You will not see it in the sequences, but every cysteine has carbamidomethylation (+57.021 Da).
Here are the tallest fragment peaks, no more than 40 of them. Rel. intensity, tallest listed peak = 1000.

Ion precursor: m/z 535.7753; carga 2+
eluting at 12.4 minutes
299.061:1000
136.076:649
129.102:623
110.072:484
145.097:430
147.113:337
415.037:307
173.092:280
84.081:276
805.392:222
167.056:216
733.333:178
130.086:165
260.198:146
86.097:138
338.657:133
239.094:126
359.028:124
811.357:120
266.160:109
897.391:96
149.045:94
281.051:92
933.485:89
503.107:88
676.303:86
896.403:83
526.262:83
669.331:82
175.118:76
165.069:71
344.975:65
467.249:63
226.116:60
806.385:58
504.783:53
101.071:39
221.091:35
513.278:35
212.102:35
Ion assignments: 147.113 = y1 +K; 260.198 = y2 +L; 805.392 = y7; 933.485 = y8 +K; 467.249 = y8++; 266.160 = b2 +HK; 811.357 = b7; 129.102 = y1-H2O; 130.086 = y1-NH3; 84.081 = immonium K-NH3; 86.097 = immonium L/I; 110.072 = immonium H
First choice: HKDVSDELK
P(correct): 0.99
Also possible: none close
PTMs: none
Theoretical neutral mass: 1069.5404 Da
Precursor error: -4.1 ppm
Measured neutral mass: 1069.536 Da

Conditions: Sample organism: Nasonia vitripennis. Tissues crushed in liquid nitrogen, lysed in PBS with 0.1% SDS and protease inhibitors; 15 µg short-run SDS-PAGE, single band in-gel reduced, alkylated, trypsin-digested; label-free nanoLC-MS/MS on Q Exactive HF. Digestion enzyme: trypsin. Data were collected on Q Exactive HF.